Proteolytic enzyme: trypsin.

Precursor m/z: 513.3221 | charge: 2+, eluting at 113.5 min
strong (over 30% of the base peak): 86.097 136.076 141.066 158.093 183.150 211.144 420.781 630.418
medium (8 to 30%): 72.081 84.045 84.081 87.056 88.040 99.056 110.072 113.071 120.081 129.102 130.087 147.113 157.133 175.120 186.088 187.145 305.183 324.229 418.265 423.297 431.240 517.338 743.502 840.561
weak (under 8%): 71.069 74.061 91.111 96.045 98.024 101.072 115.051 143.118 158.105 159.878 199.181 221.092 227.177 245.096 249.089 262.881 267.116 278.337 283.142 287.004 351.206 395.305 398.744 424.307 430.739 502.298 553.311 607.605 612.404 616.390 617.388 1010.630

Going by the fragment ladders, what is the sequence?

A neutral mass of 1024.630 Da follows from the precursor at m/z 513.3221 with charge 2+.

y series, read from the C-terminus, beginning at water plus a proton (19.018):
y1 147.113: +128.095 = K
y3 305.183: +158.070 = maybe A + S, or G + T; order not shown
y4 418.265: +113.082 = L/I
y5 517.338: +99.073 = V
y6 630.418: +113.080 = L/I
y7 743.502: +113.084 = L/I
y8 840.561: +97.059 = P
Gap between the last y ion and the whole peptide (MH+): 185.08 = maybe A + N, or G + Q; order not shown

From the N-terminus, the b series, with one proton (1.007) as its origin:
b2 186.088: +185.081 = maybe A + N, or G + Q; order not shown
b3 283.142: +97.054 = P

That gives [gap 185.081]PLLVL[gap 158.070]K; these steps do not settle the rest. L = Leu or Ile.

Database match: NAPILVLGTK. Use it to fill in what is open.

- NA: calculated 185.080, observed 185.081
- GT: calculated 158.069, observed 158.070
Calculated mass 1024.628 Da; observed 1024.630 Da.

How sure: 99%
Matched peaks: {"147.113": "y1+", "305.183": "y3+", "418.265": "y4+", "517.338": "y5+", "630.418": "y6+", "743.502": "y7+", "840.561": "y8+", "420.781": "y8++", "186.088": "b2+", "283.142": "b3+", "129.102": "y1-H2O+", "130.087": "y1-NH3+", "612.404": "y6-H2O+", "87.056": "a1+", "158.093": "a2+", "183.150": "internal-PI-CO", "199.181": "internal-IL-CO", "211.144": "internal-PI", "227.177": "internal-IL", "324.229": "internal-PIL", "423.297": "internal-PILV", "72.081": "immonium V", "74.061": "immonium T", "84.081": "immonium K-NH3", "86.097": "immonium L/I"}